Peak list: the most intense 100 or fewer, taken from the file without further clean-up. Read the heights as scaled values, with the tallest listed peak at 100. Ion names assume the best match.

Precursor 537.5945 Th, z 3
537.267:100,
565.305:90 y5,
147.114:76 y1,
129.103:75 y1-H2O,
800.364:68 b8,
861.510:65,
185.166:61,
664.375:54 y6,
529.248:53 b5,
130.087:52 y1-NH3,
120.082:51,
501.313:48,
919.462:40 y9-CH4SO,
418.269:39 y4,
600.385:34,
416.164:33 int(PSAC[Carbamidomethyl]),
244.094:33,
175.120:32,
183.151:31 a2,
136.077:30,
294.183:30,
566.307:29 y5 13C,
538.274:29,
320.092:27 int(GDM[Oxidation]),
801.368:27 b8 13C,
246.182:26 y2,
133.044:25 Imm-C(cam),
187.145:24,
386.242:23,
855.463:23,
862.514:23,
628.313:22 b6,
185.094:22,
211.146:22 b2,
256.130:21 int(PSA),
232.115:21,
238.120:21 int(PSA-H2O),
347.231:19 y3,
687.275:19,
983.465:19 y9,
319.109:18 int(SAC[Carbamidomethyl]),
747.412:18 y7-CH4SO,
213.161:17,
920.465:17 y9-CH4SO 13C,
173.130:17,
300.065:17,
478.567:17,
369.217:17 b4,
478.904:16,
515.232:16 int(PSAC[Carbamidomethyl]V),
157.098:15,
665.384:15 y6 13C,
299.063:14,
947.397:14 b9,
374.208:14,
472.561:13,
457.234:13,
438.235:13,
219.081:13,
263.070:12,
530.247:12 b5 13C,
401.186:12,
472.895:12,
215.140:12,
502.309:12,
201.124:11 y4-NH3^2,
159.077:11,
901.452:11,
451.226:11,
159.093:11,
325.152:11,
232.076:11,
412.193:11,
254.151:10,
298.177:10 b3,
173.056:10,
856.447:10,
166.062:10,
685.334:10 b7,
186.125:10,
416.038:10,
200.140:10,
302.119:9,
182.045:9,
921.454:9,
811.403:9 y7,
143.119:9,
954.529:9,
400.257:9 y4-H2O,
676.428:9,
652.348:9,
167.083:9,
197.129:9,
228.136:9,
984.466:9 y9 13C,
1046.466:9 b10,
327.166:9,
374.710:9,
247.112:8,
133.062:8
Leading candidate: LPSAC[Carbamidomethyl]VGDM[Oxidation]VM[Oxidation]ATVK
Certainty: 0.99
Other contenders: n/a
PTMs: carbamidomethylation on C5, oxidation on M9 and oxidation on M11
Molecular formula: C66H115N17O23S3
Monoisotopic mass: 1609.7514 Da
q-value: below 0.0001
Precursor neutral mass: 1609.762 Da
Stretches of unproven order: L1-P2

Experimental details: The sample originates from Arabidopsis thaliana. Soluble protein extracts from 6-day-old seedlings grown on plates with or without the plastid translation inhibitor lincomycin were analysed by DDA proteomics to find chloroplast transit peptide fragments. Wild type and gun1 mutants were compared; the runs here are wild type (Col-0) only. Conditions of this sample: strain: Col-0; genotype: wild type; material: seedlings (cotyledons); treatment: lincomycin; time: 6 days after sowing; extract: soluble protein fraction. The proteins underwent trypsin digestion. Run on Q Exactive.